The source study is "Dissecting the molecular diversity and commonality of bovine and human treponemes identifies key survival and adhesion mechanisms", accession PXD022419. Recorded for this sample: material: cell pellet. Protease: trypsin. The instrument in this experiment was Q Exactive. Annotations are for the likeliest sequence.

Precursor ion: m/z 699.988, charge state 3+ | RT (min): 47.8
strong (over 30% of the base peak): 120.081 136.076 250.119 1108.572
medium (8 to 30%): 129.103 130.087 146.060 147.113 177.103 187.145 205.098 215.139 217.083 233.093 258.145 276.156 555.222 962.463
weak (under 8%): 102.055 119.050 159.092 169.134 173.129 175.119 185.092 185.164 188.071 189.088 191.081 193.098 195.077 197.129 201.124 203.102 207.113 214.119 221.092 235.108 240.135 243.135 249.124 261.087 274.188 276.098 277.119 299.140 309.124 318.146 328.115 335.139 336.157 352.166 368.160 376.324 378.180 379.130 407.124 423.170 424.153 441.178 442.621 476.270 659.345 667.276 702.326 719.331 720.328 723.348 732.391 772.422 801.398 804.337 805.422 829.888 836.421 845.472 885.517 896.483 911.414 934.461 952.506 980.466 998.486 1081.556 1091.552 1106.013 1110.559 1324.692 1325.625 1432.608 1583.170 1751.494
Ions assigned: E immonium = 102.055 | F immonium = 120.081 | y1-H2O = 129.103 | y1-NH3 = 130.087 | Y immonium = 136.076 | y1 = 147.113 | internal-SI-CO = 173.129 | internal-GF-CO = 177.103 | internal-TD-CO = 189.088 | internal-YG-CO = 193.098 | internal-SI = 201.124 | internal-GF = 205.098 | internal-IE-CO = 215.139 | internal-TD = 217.083 | internal-YG = 221.092 | internal-IE = 243.135 | internal-FE-CO = 249.124 | a2 = 250.119 | y2-H2O = 258.145 | b2-NH3 = 261.087 | y2 = 276.156 | internal-FE = 277.119 | internal-DPD = 328.115 | internal-YGF = 368.160 | b3-H2O = 423.170 | b3-NH3 = 424.153 | b3 = 441.178 | y4 = 476.270 | internal-PDRTYS = 720.328 | y6-NH3 = 723.348 | y7 = 896.483 | y9-NH3 = 1091.552 | y9 = 1108.572
Suggested sequence: NYYGFETDPDRTYSIEK
Estimated confidence: highly likely
Other contenders: none
Formula: C94H132N22O33 | Matched intensity: 69% | From protein: diguanylate cyclase (FUT82_06215, A0A0B7GW89) | Observed mass: 2096.942 Da